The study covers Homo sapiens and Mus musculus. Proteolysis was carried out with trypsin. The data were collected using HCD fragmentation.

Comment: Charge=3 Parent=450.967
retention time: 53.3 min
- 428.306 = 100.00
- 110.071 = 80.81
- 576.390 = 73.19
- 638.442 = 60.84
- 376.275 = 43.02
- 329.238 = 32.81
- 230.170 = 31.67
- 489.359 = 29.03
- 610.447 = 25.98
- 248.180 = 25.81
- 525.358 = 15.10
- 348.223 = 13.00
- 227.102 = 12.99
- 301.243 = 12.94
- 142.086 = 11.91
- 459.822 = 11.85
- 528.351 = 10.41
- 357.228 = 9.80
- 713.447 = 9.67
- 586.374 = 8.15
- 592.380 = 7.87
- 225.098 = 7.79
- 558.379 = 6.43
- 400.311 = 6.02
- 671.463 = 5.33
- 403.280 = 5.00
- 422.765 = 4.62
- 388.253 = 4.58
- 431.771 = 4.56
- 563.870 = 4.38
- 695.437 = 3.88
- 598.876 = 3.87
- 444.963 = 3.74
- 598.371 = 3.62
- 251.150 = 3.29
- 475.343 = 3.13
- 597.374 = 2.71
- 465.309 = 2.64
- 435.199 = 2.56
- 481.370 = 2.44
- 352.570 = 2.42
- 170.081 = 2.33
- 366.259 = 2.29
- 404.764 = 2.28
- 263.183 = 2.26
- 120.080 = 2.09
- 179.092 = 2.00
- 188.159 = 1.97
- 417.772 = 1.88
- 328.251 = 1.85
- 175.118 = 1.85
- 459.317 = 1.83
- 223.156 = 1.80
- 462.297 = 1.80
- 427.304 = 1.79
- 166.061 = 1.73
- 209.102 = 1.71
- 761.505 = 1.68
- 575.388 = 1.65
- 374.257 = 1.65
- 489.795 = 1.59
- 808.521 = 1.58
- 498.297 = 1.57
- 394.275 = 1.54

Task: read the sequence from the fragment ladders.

Neutral precursor mass: 1349.879 Da, from m/z 450.967 at charge 3+.

Here is the y series, read from the C-terminus and starting from water plus a proton (19.018):
y1 376.275: +357.257 = K(+229.16)
y2 489.359: +113.084 = L/I
y3 576.390: +87.031 = S
y4 713.447: +137.057 = H
Final y -> MH+: 637.44 = a gap that this step does not resolve

b ions, from the N-terminus, starting at a proton (1.007):
b1 329.238: +328.231 = V with the terminal +229.16
b2 428.306: +99.068 = V
b3 525.358: +97.052 = P
b4 638.442: +113.084 = L/I

Match = [TMT6plex]-VVPLHSLK[TMT6plex], mass (calc.) = 1349.880 Da. Telling L from I takes more than these masses.

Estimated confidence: firm, 99%
Peaks accounted for: b2+ 428.306; Imm-H 110.071; y3+ 576.390; b4+ 638.442; y1+ 376.275; b1+ 329.238; cleaved tag 230.170; y2+ 489.359; a4+ 610.447; b3+ 525.358; y4-H2O++ 348.223; a1+ 301.243; y4++ 357.228; y4+ 713.447; internal-HS 225.098; y3-H2O+ 558.379; a2+ 400.311; b6-H2O++ 422.765; b5++ 388.253; b6++ 431.771; y4-H2O+ 695.437; precursor-H2O+++ 444.963; internal-LH 251.150; y5-H2O++ 404.764; internal-LH-CO 223.156; y6++ 462.297; y5-H2O+ 808.521